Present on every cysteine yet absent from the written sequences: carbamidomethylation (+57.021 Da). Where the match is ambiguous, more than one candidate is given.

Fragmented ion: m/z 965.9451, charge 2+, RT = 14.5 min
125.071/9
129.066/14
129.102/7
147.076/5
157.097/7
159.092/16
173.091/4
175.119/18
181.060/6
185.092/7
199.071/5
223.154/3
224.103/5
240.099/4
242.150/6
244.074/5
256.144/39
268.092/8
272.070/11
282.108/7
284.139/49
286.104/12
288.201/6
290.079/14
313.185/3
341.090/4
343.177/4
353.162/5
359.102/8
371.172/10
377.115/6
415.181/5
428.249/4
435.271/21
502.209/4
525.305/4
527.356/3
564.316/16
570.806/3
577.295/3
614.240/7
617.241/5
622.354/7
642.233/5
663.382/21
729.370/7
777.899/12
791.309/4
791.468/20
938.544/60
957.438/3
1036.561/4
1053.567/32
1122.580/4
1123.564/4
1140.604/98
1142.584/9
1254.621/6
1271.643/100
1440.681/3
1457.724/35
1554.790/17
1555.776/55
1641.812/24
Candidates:
1. ECSPWMSDFKVEFLR | firm, 99%
Elemental formula: C87H127N21O25S2
Calculated monoisotopic mass: 1929.8753 Da
Precursor mass error: +0.2 ppm
Intensity explained: 77%
Bonds covered: 13 of 14
Explained peaks:
157.10: int SP-CO
159.09: imm(W)
175.12: y1
185.09: int SP
256.14: int PW-CO
272.07: b2-H2O
284.14: int PW
288.20: y2
290.08: b2
353.16: int SPW-H2O
359.10: b3-H2O
371.17: int SPW
377.12: b3
415.18: int PWM
435.27: y3
502.21: int SPWM
564.32: y4
570.81: y9(2+)
617.24: int PWMSD
642.23: b5-H2O
663.38: y5
729.37: y11(2+)
777.90: y12(2+)
791.47: y6
938.54: y7
957.44: p-NH3(2+)
1036.56: y8-NH3
1053.57: y8
1122.58: y9-H2O
1123.56: y9-NH3
1140.60: y9
1254.62: y10-NH3
1271.64: y10
1440.68: y11-NH3
1457.72: y11
1554.79: y12
1641.81: y13

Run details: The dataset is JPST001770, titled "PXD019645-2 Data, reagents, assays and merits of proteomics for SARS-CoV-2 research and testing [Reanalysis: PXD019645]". Digested with trypsin. Spectra were acquired on Orbitrap Fusion Lumos.